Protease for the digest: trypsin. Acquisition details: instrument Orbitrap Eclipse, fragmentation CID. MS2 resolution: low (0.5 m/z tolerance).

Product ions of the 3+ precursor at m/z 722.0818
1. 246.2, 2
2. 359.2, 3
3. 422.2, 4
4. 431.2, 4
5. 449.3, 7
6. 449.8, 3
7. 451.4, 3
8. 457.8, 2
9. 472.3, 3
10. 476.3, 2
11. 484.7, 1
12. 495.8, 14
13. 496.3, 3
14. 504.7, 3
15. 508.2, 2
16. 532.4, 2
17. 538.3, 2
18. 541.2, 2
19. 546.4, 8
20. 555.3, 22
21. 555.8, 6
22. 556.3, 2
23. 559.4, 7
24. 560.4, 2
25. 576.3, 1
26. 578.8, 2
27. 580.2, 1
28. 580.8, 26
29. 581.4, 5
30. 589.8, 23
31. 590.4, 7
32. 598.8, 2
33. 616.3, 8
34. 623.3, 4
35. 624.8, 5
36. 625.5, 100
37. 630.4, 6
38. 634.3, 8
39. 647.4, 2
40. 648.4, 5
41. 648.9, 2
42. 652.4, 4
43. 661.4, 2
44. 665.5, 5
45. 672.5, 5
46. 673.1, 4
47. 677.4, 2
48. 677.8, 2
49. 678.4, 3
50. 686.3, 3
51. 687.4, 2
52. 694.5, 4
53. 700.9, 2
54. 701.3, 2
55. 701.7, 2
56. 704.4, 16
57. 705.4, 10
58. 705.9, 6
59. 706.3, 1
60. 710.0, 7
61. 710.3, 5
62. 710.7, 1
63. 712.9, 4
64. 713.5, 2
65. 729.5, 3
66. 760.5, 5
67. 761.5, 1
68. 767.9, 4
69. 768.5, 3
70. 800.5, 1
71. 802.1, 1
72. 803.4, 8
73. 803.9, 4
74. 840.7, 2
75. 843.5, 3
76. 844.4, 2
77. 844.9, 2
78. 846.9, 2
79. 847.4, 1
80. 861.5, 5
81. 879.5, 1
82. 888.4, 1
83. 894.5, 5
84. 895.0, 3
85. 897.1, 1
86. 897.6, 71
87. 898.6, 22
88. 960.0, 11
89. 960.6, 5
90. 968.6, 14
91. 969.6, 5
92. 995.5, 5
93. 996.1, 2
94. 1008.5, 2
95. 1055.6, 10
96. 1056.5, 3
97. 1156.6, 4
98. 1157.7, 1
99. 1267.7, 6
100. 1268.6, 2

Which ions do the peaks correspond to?
625.5,b10-H2O++
897.6,y9+
589.8,b9-H2O++
555.3,b8++
898.6,y9+ isotope
968.6,y10+
960.0,b17++
1055.6,y11+
803.4,b14++
634.3,b10++
449.3,y9++
559.4,y5+
1267.7,b10+
630.4,y6+
760.5,b5+
969.6,y10+ isotope
861.5,b6+
652.4,y13++
1156.6,y12+
472.3,y4+
1056.5,y11+ isotope
359.2,y3+
729.5,y7+
246.2,y2+
1008.5,b7+
647.4,b4+
560.4,y5+ isotope
1268.6,b10+ isotope
1157.7,y12+ isotope
761.5,b5+ isotope

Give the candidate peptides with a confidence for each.
(+304.21)-GVDALTFTSAPAVASLLAR - 0.99

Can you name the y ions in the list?
y2, y3, y4, y5, y6, y7, y9, y10, y11, y12 and y13.

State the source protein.
Uroporphyrinogen-III synthase / response regulator (KY5_3114c, A0A291Q926), residues 204 to 222.

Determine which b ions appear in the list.
b4, b5, b6, b7, b8, b10, b14 and b17.